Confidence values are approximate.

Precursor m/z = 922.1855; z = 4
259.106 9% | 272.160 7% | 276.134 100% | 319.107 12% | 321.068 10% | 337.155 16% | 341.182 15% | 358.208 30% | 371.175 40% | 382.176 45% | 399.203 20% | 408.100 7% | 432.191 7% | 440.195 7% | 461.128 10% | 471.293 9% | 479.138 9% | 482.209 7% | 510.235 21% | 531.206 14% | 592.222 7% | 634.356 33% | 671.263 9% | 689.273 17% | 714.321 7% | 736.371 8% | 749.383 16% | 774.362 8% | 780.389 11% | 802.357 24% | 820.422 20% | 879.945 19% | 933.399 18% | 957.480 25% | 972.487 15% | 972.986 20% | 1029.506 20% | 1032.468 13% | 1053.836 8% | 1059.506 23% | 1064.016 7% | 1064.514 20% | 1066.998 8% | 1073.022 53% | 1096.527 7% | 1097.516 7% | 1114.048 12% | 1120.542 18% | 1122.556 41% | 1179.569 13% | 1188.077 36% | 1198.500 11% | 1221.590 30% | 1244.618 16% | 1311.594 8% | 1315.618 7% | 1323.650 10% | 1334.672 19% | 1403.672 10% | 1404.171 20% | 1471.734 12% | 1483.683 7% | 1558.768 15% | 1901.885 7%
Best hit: SFFQPLC(+57.02)C(+57.02)SALMVSNGQSLSHLTYHADYLNPK
Conf.: 99%
Modified residues: carbamidomethylation on C7 and carbamidomethylation on C8
Calculated mass: 3684.7163 Da
Cleavages seen: 23 of 31
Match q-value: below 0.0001
Species: Aliivibrio salmonicida
Observed mass: 3684.713 Da
Residues the ladder does not order: S1-F3, P5-L6, S9-A10, G16-Q17, S18-L19, N30-K32
Fragment annotation:
int. FQ: 276.13
y_19++: 1073.02
b_3+: 382.18
y_20++: 1122.56
int. PLC(+57.02): 371.18
y_21++: 1188.08
y_5+: 634.36
y_3+: 358.21
y_10+: 1221.59
y_8+: 957.48
y_28+++: 1059.51
b_4+: 510.24
y_18++: 1029.51
y_17++ iso1: 972.99
y_7+: 820.42
y_19-NH3++: 1064.51
y_25++ iso1: 1404.17
y_11+: 1334.67
y_15++: 879.95
y_9+: 1120.54
int. PLC(+57.02)C(+57.02)SA: 689.27
y_22++: 1244.62
y_6+: 749.38
y_13+: 1558.77
y_17++: 972.49
y_3-NH3+: 341.18
int. PLC(+57.02)C(+57.02): 531.21
y_21-NH3++: 1179.57
y_12+: 1471.73
int. C(+57.02)SA: 319.11
y_20-NH3++: 1114.05
b_10+: 1198.50
int. C(+57.02)C(+57.02): 321.07
y_24++: 1323.65
y_25++: 1403.67
y_4+: 471.29
int. C(+57.02)C(+57.02)SA: 479.14
b_11+: 1311.59
y_12++: 736.37
int. C(+57.02)SAL: 432.19
y_26++: 1483.68
int. SAL: 272.16
int. C(+57.02)C(+57.02)S: 408.10
y_19-H2O++: 1064.02

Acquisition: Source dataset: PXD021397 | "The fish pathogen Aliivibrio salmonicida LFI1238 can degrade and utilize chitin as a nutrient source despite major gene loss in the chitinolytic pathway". This sample is of Aliivibrio salmonicida LFI1238 origin. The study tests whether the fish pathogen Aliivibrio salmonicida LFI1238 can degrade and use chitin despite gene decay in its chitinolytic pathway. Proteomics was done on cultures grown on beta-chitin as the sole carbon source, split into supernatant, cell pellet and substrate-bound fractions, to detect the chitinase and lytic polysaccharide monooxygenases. Sample conditions: strain: LFI1238; medium: minimal medium with 1% beta-chitin as sole carbon source; time: mid-exponential phase. The proteins were cleaved with trypsin. The mass spectrometer used was Q Exactive, with HCD as the fragmentation method.